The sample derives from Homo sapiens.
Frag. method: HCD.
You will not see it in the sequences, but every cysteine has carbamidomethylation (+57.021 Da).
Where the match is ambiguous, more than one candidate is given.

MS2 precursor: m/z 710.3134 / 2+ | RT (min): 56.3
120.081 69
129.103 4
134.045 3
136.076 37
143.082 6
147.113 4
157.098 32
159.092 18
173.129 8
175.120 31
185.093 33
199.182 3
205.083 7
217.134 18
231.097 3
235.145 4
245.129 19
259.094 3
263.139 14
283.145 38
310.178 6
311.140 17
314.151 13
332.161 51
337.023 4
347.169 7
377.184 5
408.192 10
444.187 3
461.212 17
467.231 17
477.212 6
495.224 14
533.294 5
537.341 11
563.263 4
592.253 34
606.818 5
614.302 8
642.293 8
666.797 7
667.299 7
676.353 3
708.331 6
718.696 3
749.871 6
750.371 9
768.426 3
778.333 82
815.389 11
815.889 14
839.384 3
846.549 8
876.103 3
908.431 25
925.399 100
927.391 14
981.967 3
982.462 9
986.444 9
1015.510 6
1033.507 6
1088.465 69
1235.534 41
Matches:
- SPFYFWMNGDR | secure
Mods: none
Chemical formula: C67H86N16O17S
Precursor error: +3.2 ppm
Intensity explained: 77%
Protein: Clusterin (CLU, P10909)
Protein positions: 148-158
Protein's organism: Homo sapiens
Ions assigned:
120.081 69 imm(F)
129.103 4 unknown
134.045 3 unknown
136.076 37 imm(Y)
143.082 6 unknown
147.113 4 unknown
157.098 32 a2
159.092 18 imm(W)
173.129 8 unknown
175.120 31 y1
185.093 33 b2
199.182 3 unknown
205.083 7 unknown
217.134 18 internal PF-CO
231.097 3 unknown
235.145 4 unknown
245.129 19 internal PF
259.094 3 unknown
263.139 14 unknown
283.145 38 internal FY-CO
310.178 6 unknown
311.140 17 internal FY
314.151 13 b3-H2O
332.161 51 b3
337.023 4 unknown
347.169 7 y3
377.184 5 unknown
408.192 10 internal PFY
444.187 3 y4-NH3
461.212 17 y4
467.231 17 a4
477.212 6 b4-H2O
495.224 14 b4
533.294 5 unknown
537.341 11 unknown
563.263 4 unknown
592.253 34 y5
606.818 5 unknown
614.302 8 a5
642.293 8 b5
666.797 7 y10(2+)
667.299 7 y10(2+) 13C
676.353 3 unknown
708.331 6 unknown
718.696 3 unknown
749.871 6 unknown
750.371 9 unknown
768.426 3 unknown
778.333 82 y6
815.389 11 unknown
815.889 14 unknown
839.384 3 unknown
846.549 8 unknown
876.103 3 unknown
908.431 25 unknown
925.399 100 y7
927.391 14 unknown
981.967 3 unknown
982.462 9 unknown
986.444 9 unknown
1015.510 6 unknown
1033.507 6 unknown
1088.465 69 y8
1235.534 41 y9